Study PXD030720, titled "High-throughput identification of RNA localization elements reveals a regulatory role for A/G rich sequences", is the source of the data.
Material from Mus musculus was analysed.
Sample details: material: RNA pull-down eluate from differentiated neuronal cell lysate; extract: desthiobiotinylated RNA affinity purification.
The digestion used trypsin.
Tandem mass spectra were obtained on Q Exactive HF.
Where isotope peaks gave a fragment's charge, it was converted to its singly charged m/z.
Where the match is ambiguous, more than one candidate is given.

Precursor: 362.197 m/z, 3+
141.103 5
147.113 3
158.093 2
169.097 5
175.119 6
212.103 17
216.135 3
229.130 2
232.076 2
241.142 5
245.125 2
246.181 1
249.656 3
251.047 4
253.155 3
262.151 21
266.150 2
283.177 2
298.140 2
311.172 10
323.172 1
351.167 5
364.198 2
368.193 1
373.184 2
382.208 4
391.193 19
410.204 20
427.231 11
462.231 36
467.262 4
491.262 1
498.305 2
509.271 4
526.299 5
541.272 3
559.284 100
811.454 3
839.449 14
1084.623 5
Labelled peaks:
175.12 y1
262.15 y2
391.19 y3
462.23 y4
559.28 y5
216.14 b2
427.23 b4
526.30 b5
158.09 y1-NH3
245.13 y2-NH3
373.18 y3-H2O
541.27 y5-H2O
410.20 b4-NH3
509.27 b5-NH3
498.31 a5
141.10 int(PA-CO)
169.10 int(PA)
212.10 int(PN)
298.14 int(PAE)
311.17 int(PNV)
382.21 int(NVPA)
Leading candidate: SKPNVPAESR, near certain, 99%
Mods: none
Calculated monoisotopic mass: 1083.5673 Da
Explained intensity: 81%
Protein match: Serine/arginine-rich splicing factor 4 (Srsf4, Q8VE97)
Measured neutral mass: 1083.569 Da
Order not shown by the fragments: S1-K2, P3-N4